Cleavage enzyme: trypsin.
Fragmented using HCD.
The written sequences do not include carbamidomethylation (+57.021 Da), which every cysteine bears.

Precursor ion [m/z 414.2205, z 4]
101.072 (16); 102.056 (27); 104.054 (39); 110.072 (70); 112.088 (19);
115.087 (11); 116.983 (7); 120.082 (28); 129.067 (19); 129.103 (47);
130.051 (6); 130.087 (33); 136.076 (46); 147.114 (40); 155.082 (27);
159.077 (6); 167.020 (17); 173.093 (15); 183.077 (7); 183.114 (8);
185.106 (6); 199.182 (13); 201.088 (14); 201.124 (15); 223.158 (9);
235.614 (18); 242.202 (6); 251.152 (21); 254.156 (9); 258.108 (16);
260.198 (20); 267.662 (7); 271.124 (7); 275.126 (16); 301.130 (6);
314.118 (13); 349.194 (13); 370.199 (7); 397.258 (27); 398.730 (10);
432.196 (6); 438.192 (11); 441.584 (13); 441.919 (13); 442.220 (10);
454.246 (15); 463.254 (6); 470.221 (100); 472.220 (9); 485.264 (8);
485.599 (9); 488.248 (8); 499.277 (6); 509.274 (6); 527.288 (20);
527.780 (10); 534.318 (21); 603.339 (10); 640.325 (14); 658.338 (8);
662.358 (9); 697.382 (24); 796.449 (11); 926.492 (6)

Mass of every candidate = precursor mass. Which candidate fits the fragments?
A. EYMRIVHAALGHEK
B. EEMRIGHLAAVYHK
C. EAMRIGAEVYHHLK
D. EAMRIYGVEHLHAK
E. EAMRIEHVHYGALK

C, namely EAMRIGAEVYHHLK. b and y ion matches: 1 for A, 1 for B, 14 for C, 4 for D and 5 for E.

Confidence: 99%
Peak labels: b4-H2O+ = 470.221 | imm(H) = 110.072 | y1-H2O+ = 129.103 | imm(Y) = 136.076 | y1+ = 147.114 | imm(M) = 104.054 | y1-NH3+ = 130.087 | a1+ = 102.056 | y3+ = 397.258 | y5+ = 697.382 | y4+ = 534.318 | HL internal = 251.152 | y2+ = 260.198 | imm(R-NH3) = 112.088 | GA internal = 129.067 | b4-H2O++ = 235.614 | GA-CO internal = 101.072 | GAE internal = 258.108 | HH internal = 275.126 | y7-H2O++ = 454.246 | a2+ = 173.093 | b6-H2O+ = 640.325 | b2+ = 201.088 | b3-H2O+ = 314.118 | y11+++ iso1 = 441.919 | y5++ = 349.194 | y11+++ = 441.584 | y6+ = 796.449 | YHH internal = 438.192 | y6++ = 398.730 | y12+++ iso1 = 485.599 | HL-CO internal = 223.158 | b6+ = 658.338 | y12+++ = 485.264 | y4++ = 267.662 | b2-H2O+ = 183.077 | y7++ = 463.254 | YH internal = 301.130